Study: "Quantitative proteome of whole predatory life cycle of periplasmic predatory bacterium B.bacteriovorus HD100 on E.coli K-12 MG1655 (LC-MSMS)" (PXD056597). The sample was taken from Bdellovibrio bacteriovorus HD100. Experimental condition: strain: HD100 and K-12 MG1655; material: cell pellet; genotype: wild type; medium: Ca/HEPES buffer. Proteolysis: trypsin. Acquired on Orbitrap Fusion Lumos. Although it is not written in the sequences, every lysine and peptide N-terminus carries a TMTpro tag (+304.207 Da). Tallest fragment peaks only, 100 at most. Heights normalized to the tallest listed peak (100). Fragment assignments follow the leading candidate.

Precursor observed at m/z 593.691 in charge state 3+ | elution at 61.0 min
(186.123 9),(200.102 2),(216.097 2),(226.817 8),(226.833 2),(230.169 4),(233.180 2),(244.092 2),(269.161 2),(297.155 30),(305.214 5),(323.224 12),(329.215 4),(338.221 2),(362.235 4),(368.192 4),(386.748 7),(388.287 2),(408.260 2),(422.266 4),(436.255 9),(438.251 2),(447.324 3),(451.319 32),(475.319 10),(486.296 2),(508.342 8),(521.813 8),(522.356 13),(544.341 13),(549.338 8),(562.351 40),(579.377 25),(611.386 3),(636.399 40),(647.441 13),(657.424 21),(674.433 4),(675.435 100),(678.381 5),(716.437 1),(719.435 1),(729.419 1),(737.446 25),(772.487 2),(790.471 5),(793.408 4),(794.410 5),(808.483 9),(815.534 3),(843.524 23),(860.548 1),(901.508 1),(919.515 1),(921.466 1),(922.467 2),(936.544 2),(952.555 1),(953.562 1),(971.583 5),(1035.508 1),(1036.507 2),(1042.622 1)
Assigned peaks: 451.319 is y1 +K, 522.356 is y2 +A, 579.377 is y3 +G, 636.399 is y4 +G, 737.446 is y5 +T, 808.483 is y6 +A, 936.544 is y7 +Q, 362.235 is b1 +G, 475.319 is b2 +I, 562.351 is b3 +S, 675.435 is b4 +L, 772.487 is b5 +P, 843.524 is b6 +A, 971.583 is b7 +Q, 1042.622 is b8 +A, 719.435 is y5-H2O, 790.471 is y6-H2O, 919.515 is y7-NH3, 544.341 is b3-H2O, 657.424 is b4-H2O, 447.324 is a2, 647.441 is a4, 815.534 is a6, 200.102 is AQ internal, 216.097 is TGG internal, 297.155 is PAQ internal, 368.192 is PAQA internal, 305.214 is intact tag
Sequence: GISLPAQATGGAK - 99%
Mods: only the fixed ones; Monoisotopic mass: 1778.0547 Da; Bond coverage: 12 of 12; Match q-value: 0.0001; Species: Bdellovibrio bacteriovorus; Precursor neutral mass: 1778.051 Da; Order not fixed by the main ion series: none